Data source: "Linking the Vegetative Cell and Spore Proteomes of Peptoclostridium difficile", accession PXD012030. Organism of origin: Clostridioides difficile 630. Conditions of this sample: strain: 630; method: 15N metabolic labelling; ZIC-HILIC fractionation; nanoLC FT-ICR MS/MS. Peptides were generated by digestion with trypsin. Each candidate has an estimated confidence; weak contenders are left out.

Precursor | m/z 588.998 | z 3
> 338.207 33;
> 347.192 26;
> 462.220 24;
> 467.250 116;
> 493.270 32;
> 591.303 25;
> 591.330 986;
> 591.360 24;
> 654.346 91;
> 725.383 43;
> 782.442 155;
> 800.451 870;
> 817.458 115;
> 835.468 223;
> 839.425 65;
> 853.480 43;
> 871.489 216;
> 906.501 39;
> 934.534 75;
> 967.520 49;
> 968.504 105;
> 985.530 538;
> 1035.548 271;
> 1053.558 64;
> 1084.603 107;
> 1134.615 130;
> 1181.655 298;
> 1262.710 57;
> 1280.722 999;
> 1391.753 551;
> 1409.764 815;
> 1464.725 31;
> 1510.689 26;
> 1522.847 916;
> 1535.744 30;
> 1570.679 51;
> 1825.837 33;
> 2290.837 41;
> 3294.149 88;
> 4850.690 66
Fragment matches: 347.192 (y(3) +AEK); 462.220 (y(4) +D); 800.451 (y(7) +PIK); 871.489 (y(8) +A); 985.530 (y(9) +N); 493.270 (y(9)++); 1084.603 (y(10) +V); 1181.655 (y(11) +P); 591.330 (y(11)++); 1280.722 (y(12) +V); 1409.764 (y(13) +E); 1522.847 (y(14) +L); 782.442 (y(7)-H2O); 853.480 (y(8)-H2O); 967.520 (y(9)-H2O); 968.504 (y(9)-NH3); 1262.710 (y(12)-H2O); 1391.753 (y(13)-H2O); 338.207 (b(3)-H2O); 467.250 (b(4)-H2O); 654.346 (internal PIKDAE)
Hits:
1. EILEVPVNAPIKDAEK (99%)
Modifications: none
Molecular formula: C79H133N19O26
Calculated mass: 1763.9669 Da
Matched intensity: 83%
Bond coverage: 10 of 15
Organism: Clostridioides difficile
Stretches of unproven order: E1-I2, P10-K12, A14-K16